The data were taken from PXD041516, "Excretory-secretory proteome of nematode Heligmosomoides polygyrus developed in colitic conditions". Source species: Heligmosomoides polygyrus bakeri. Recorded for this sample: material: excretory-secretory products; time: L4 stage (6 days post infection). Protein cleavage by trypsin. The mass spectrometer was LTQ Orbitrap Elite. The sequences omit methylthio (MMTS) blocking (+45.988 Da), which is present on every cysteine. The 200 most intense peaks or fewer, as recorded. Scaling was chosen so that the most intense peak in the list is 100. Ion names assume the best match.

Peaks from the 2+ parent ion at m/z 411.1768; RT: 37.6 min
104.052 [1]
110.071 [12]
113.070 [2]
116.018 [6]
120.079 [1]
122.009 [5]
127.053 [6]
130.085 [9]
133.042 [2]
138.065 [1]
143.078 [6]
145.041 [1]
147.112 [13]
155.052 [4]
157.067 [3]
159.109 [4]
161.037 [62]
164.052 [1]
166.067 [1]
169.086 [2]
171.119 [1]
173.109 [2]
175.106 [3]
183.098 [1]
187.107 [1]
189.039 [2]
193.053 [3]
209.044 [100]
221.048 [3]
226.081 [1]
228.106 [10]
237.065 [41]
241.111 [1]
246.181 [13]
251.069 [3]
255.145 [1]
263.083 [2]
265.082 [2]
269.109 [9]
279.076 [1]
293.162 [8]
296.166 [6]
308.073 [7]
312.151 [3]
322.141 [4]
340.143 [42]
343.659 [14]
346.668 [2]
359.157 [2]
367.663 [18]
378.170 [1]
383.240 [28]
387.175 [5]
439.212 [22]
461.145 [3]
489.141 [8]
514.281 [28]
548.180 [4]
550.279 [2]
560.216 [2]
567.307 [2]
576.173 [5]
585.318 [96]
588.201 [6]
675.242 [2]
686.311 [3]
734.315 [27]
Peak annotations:
ion	m/z
y(1) +K	147.112
y(2) +V	246.181
y(3) +H	383.240
y(4) +M	514.281
y(5) +A	585.318
y(5)^2+	293.162
y(6) +C	734.315
y(6)^2+	367.663
b(3) +SCA	308.073
b(5) +MH	576.173
b(6) +V	675.242
y(1)-NH3	130.085
a(2)	209.044
a(5)	548.180
internal MH-CO	241.111
internal MH	269.109
internal AMH	340.143
internal AMHV	439.212
internal CAMH	489.141
immonium M	104.052
immonium H	110.071
Candidate: SCAMHVK [0.99]
Elemental formula: C32H56N10O9S3 | Calculated monoisotopic mass: 820.3394 Da | Precursor mass error: -0.4 ppm | Matched intensity: 66% | Bond coverage: 6 of 6 | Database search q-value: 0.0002 | Species: Heligmosomoides polygyrus | Neutral mass: 820.339 Da | Order not fixed by the main ion series: none